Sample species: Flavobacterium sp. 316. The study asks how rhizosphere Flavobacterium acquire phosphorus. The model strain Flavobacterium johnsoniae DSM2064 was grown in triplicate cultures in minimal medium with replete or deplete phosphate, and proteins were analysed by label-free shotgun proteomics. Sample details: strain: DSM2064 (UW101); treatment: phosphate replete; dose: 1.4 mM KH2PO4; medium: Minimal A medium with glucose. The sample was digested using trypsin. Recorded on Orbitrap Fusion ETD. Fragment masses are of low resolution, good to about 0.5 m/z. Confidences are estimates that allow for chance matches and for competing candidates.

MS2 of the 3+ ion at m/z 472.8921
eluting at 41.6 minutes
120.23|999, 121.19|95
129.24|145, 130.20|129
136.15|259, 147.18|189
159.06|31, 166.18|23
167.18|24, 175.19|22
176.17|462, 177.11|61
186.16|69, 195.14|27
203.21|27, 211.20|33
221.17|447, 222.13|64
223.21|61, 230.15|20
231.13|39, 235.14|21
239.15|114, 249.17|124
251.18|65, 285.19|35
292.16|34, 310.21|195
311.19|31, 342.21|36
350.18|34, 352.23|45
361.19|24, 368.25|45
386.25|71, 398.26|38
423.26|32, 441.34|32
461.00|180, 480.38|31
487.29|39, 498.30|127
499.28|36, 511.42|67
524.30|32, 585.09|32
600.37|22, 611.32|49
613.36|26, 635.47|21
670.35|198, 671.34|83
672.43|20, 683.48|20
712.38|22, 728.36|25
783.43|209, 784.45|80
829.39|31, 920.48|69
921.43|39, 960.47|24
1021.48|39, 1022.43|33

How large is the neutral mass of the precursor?
M = (m/z − 1.00728) × 3 = 1415.654 Da.

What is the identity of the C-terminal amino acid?
That is lysine (K).

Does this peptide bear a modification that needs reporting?
No, none.

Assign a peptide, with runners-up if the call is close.
1. FTFTHLGDGMYK [99%]

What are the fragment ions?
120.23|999 imm. F, 121.19|95 unknown
129.24|145 y1-H2O, 130.20|129 unknown
136.15|259 imm. Y, 147.18|189 y1
159.06|31 unknown, 166.18|23 unknown
167.18|24 unknown, 175.19|22 unknown
176.17|462 unknown, 177.11|61 unknown
186.16|69 unknown, 195.14|27 unknown
203.21|27 unknown, 211.20|33 unknown
221.17|447 a2, 222.13|64 unknown
223.21|61 unknown, 230.15|20 unknown
231.13|39 b2-H2O, 235.14|21 unknown
239.15|114 unknown, 249.17|124 b2
251.18|65 unknown, 285.19|35 unknown
292.16|34 unknown, 310.21|195 y2
311.19|31 unknown, 342.21|36 unknown
350.18|34 unknown, 352.23|45 unknown
361.19|24 unknown, 368.25|45 a3
386.25|71 unknown, 398.26|38 unknown
423.26|32 y3-H2O, 441.34|32 y3
461.00|180 y8^2, 480.38|31 unknown
487.29|39 unknown, 498.30|127 y4
499.28|36 y4 13C, 511.42|67 y9^2
524.30|32 unknown, 585.09|32 unknown
600.37|22 unknown, 611.32|49 unknown
613.36|26 y5, 635.47|21 y11^2
670.35|198 y6, 671.34|83 y6 13C
672.43|20 unknown, 683.48|20 unknown
712.38|22 unknown, 728.36|25 unknown
783.43|209 y7, 784.45|80 y7 13C
829.39|31 unknown, 920.48|69 y8
921.43|39 y8 13C, 960.47|24 unknown
1021.48|39 y9, 1022.43|33 unknown

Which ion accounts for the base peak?
The peak at m/z 120.23 is imm. F: the immonium ion of phenylalanine.

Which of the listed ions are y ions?
y1, y2, y3, y4, y5, y6, y7, y8, y9 and y11.

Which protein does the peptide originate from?
Carbohydrate-binding family 6 protein (NU08_3368, A0A444VW41, Flavobacterium anhuiense), residues 561 to 572 (other genes whose proteins hold it: 2).